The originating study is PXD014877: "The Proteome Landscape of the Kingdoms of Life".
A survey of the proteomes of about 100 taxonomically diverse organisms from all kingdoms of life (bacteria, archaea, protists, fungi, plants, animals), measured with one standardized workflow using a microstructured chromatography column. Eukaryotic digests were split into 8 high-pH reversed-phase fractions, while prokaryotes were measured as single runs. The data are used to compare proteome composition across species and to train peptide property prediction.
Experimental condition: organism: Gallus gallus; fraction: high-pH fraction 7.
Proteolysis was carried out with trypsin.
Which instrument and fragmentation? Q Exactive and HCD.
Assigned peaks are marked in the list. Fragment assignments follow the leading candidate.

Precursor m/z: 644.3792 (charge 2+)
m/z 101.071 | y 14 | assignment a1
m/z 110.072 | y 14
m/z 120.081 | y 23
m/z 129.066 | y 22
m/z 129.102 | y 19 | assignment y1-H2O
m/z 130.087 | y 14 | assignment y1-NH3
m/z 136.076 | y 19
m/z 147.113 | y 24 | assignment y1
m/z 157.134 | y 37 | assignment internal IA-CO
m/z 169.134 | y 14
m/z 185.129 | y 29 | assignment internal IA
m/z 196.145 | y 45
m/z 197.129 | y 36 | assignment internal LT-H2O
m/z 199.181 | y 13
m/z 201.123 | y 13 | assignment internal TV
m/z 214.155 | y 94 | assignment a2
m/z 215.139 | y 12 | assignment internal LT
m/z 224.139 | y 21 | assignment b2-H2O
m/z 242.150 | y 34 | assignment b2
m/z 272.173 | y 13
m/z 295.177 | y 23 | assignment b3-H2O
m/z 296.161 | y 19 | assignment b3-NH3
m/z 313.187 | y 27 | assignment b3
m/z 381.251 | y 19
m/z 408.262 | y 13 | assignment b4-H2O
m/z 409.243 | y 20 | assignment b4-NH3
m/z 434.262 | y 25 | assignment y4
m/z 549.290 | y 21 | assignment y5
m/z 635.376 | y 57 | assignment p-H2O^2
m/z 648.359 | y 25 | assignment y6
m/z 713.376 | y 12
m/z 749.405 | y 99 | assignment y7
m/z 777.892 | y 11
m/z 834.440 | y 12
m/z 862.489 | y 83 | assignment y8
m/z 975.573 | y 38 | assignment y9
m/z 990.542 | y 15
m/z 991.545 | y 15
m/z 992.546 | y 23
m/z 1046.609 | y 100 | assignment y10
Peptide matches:
1. QIALLTVDSSLK (high, 99%)
Formula: C57H102N14O19; Theoretical neutral mass: 1286.7446 Da; Share of listed intensity explained: 77%; Backbone bonds with an ion: 8 of 11; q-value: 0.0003; Neutral mass: 1286.744 Da; Stretches of unproven order: Q1-I2, S9-L11